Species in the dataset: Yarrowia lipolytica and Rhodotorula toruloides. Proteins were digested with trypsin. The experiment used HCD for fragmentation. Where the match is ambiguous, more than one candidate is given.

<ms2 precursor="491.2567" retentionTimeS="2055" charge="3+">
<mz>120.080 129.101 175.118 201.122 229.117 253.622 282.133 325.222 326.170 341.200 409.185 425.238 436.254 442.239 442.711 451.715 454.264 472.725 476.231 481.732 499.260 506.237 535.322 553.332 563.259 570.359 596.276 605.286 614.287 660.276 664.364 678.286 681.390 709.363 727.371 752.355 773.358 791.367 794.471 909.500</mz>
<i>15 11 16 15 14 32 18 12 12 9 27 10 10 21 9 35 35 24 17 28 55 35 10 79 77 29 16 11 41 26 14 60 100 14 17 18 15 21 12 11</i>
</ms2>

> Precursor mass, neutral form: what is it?
1470.748 Da, i.e. (m/z − 1.00728) × 3.

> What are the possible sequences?
KPVEVQLDGPSM(ox)R - 99%

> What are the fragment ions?
b6 681.39, b5 553.33, y5 563.26, y6 678.29, y5-CH4SO 499.26, y6-CH4SO 614.29, y4 506.24, b4 454.26, y4++ 253.62, y3 409.19, y6-H2O 660.28, y4-CH4SO 442.24, y7 791.37, y5++ 282.13, y7-CH4SO 727.37, y1 175.12, int VE-CO 201.12, y7-H2O 773.36, int VE 229.12, b6-NH3 664.36, b3 325.22, b7 794.47, int PVE 326.17, b8 909.50, b4-H2O 436.25, int PVEV 425.24, b5-H2O 535.32, b6++ 341.20

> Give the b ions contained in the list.
b3, b4, b5, b6, b7 and b8.